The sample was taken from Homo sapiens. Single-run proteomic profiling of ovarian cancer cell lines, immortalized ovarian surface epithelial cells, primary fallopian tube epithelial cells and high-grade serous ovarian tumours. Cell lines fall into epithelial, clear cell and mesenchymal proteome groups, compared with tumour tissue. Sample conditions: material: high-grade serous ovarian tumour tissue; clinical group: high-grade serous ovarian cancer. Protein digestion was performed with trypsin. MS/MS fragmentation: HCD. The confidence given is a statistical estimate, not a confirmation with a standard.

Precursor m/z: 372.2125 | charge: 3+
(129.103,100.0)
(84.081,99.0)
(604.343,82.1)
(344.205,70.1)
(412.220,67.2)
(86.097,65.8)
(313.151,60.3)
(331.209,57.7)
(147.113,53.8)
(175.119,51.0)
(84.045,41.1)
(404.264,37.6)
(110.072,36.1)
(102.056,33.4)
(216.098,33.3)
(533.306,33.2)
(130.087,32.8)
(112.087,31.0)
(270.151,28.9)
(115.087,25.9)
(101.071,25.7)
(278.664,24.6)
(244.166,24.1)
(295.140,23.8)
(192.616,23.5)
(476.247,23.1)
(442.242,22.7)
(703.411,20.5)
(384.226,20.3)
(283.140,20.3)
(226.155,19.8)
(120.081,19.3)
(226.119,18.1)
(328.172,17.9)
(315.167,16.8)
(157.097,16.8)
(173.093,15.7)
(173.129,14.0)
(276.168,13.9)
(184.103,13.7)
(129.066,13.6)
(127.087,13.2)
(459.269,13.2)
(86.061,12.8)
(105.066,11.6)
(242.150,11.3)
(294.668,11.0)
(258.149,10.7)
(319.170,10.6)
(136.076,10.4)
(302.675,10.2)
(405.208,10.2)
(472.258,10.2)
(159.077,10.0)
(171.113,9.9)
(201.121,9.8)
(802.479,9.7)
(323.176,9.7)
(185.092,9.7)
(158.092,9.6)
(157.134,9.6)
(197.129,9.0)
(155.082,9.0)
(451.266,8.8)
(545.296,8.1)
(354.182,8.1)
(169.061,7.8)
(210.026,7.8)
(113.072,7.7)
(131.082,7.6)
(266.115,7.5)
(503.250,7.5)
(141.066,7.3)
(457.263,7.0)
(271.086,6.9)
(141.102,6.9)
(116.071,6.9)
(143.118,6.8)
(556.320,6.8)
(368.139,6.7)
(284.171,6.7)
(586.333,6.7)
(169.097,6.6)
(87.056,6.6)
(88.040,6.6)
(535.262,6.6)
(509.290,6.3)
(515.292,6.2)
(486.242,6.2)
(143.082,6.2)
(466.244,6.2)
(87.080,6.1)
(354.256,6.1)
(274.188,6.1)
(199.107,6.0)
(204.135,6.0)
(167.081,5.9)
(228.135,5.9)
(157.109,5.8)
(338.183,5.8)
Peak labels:
147.11 y1 +K
404.26 y3 +TR
533.31 y4 +E
604.34 y5 +A
302.68 y5^2+
703.41 y6 +V
802.48 y7 +V
509.29 y9^2+ +SQ
185.09 b2 +PS
313.15 b3 +Q
412.22 b4 +V
129.10 y1-H2O
130.09 y1-NH3
515.29 y4-H2O
258.15 y4-H2O^2+
586.33 y5-H2O
457.26 y8-NH3^2+
167.08 b2-H2O
295.14 b3-H2O
476.25 b9-NH3^2+
157.10 a2
384.23 a4
315.17 int SQV
84.05 Imm-E-H2O
84.08 Imm-K-NH3
101.07 Imm-Q
102.06 Imm-E
112.09 Imm-R-NH3
Proposed sequence: PSQVVAETRK [confident]
Theoretical neutral mass: 1113.6142 Da; Error: +1.3 ppm; Bonds covered: 8 of 9; Protein: Elongation factor 2 (EEF2, P13639); Location: 831-840; Organism: Homo sapiens; Precursor neutral mass: 1113.616 Da; Residues whose order the peaks leave open: T8-R9